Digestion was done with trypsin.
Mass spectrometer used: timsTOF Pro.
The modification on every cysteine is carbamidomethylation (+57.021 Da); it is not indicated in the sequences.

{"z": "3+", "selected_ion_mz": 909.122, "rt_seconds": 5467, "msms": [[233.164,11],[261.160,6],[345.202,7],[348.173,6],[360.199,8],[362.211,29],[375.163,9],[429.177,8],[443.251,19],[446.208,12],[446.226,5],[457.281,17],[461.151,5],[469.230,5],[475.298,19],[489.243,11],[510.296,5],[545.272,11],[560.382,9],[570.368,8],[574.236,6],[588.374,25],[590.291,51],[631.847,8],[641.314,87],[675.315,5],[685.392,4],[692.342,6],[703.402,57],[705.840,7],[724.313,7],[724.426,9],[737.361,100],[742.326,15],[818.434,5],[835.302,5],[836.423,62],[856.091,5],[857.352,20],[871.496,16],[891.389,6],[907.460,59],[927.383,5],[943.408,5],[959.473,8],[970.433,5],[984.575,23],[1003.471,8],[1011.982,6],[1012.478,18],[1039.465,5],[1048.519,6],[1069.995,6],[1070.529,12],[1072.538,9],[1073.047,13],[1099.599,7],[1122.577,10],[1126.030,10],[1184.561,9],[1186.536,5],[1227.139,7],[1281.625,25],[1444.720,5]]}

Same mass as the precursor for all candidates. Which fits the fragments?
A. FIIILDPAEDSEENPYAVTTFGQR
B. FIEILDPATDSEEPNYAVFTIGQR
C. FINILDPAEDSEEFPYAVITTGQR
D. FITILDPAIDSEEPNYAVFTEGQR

D, sequence FITILDPAIDSEEPNYAVFTEGQR.

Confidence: 99%
Fragment assignments:
233.164  a2
261.160  b2
360.199  y3
362.211  b3
443.251  internal-TILD
457.281  b4-18
461.151  internal-DSEE
475.298  b4
489.243  y4
545.272  internal-PNYAV
560.382  a5
570.368  b5-18
588.374  b5
590.291  y5
641.314  y11^2
685.392  b6-18
692.342  internal-PNYAVF
703.402  b6
705.840  y12^2
737.361  y6
836.423  y7
871.496  b8
907.460  y8
984.575  b9
1003.471  y18-17^2
1011.982  y18^2
1070.529  y9
1099.599  b10
1126.030  y20^2
1184.561  y10
1281.625  y11
1444.720  b13